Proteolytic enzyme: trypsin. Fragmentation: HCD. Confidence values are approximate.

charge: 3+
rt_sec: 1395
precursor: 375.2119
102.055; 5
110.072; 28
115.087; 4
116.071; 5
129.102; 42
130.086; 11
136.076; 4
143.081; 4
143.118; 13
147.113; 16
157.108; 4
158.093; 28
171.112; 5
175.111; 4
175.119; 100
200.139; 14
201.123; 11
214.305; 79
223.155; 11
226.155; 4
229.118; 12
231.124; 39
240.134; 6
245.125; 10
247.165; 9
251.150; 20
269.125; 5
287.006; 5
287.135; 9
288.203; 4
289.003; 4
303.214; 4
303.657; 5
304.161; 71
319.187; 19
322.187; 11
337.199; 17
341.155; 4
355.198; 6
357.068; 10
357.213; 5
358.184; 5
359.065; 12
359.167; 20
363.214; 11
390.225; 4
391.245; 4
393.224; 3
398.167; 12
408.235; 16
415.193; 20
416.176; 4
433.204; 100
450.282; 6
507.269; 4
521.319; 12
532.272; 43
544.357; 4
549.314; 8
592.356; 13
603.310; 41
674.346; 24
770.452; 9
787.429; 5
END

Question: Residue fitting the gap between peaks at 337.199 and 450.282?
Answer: The residue mass of leucine or isoleucine (L/I) is 113.084, which matches the gap of 113.083.

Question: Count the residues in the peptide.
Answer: The peptide has 10 residues.

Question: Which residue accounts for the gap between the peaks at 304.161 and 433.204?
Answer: Delta = 129.043; match: glutamate (E) (residue mass 129.043).

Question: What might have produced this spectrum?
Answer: AKHLAAVEER (almost certain, 99%)

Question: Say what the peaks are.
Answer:
175.119 → y(1)
433.204 → y(3)
304.161 → y(2)
532.272 → y(4)
603.310 → y(5)
158.093 → y(1)-NH3
110.072 → H immonium
674.346 → y(6)
415.193 → y(3)-H2O
251.150 → internal HL
319.187 → b(3)-H2O
337.199 → b(3)
200.139 → b(2)
143.118 → internal AV-CO
592.356 → b(6)
229.118 → internal VE
521.319 → b(5)
223.155 → internal HL-CO
201.123 → internal VE-CO
322.187 → internal HLA
287.135 → y(2)-NH3
450.282 → b(4)
102.055 → E immonium
787.429 → y(7)
171.112 → internal AV
157.108 → y(1)-H2O
143.081 → internal AA
115.087 → internal AA-CO
416.176 → y(3)-NH3
393.224 → internal HLAA